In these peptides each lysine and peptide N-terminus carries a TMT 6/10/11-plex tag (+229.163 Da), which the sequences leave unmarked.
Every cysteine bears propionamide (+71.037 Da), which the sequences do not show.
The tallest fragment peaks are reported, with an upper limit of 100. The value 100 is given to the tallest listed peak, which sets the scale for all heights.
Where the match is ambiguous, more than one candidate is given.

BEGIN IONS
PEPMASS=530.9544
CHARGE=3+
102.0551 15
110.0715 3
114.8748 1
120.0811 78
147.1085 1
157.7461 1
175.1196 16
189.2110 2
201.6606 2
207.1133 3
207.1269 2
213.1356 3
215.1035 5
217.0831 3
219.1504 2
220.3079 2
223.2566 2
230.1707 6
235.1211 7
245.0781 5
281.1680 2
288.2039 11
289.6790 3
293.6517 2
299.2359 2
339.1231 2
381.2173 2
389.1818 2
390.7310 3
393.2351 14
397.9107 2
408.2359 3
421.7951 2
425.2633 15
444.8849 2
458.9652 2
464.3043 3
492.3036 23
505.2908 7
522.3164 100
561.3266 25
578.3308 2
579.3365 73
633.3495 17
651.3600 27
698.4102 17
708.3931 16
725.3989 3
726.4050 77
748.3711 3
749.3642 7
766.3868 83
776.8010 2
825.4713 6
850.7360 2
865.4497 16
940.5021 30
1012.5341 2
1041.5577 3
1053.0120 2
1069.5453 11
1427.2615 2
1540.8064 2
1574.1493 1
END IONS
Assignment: YVSFVDEPHIR
Match confidence: almost certain
Calculated mass: 1589.8405 Da
Precursor mass error: +0.6 ppm
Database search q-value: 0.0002
Measured neutral mass: 1589.841 Da
Residues whose order the peaks leave open: none
Peak assignments: 522.3164: y4, 766.3868: y6, 120.0811: imm. F, 726.4050: b4, 579.3365: b3, 940.5021: b6, 651.3600: y5, 561.3266: b3-18, 492.3036: b2, 633.3495: y5-18, 698.4102: a4, 865.4497: y7, 175.1196: y1, 708.3931: b4-18, 425.2633: y3, 102.0551: imm. E, 393.2351: b1, 1069.5453: b7, 288.2039: y2, 749.3642: y6-17, 235.1211: PH internal, 505.2908: y4-17, 825.4713: b5, 230.1707: intact tag, 245.0781: DE internal, 215.1035: VD internal, 213.1356: y3^2, 464.3043: a2, 748.3711: y6-18, 408.2359: y3-17, 110.0715: imm. H, 217.0831: DE-28 internal, 1012.5341: y8, 207.1269: PH-28 internal

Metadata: The material is from Mus musculus. Conditions of this sample: material: brain myelin; mixed conditions: wild type and FA2H knockout at 6, 13 and 17 months. Digestion of the proteins employed trypsin. Spectra were acquired on LTQ Orbitrap Velos. Fragments with a clear isotope pattern were recalculated as singly charged ions.